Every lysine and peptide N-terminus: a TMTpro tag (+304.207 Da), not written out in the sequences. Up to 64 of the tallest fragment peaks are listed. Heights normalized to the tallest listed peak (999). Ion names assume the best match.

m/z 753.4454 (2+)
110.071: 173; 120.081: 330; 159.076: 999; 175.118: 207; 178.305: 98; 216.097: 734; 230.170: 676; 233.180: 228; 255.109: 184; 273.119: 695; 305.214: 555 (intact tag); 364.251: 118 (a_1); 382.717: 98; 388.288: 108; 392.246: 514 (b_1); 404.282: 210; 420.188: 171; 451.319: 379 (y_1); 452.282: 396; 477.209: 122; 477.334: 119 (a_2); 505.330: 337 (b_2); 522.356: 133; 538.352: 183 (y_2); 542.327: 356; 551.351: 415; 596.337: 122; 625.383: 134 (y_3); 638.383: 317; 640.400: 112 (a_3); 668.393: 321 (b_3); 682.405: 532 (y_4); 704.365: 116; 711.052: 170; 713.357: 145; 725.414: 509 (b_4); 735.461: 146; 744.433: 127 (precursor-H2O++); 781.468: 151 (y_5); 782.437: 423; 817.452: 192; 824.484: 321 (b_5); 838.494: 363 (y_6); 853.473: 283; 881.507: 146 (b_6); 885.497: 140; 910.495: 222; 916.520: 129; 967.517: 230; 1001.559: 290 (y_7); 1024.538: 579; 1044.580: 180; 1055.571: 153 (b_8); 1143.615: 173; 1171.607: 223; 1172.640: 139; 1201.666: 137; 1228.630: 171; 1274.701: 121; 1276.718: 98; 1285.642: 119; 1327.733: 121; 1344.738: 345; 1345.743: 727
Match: SLYGVGSSK
Estimated probability: 99%
Lower-ranked matches: none
Formula: C55[13C]14H114N12[15N]4O20; Error: +1.1 ppm; Explained intensity: 31%; Bonds covered: 8 of 8; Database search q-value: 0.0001; Observed mass: 1504.876 Da; Order taken from the database: none

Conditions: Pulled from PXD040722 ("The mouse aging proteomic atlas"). Organism(s): Mus musculus. Conditions of this sample: strain: C57BL/6J; genotype: wild type; mixed in run: ages 6, 15, 24 and 30 months. Digestion protease: trypsin. Acquisition instrument: Orbitrap Fusion Lumos.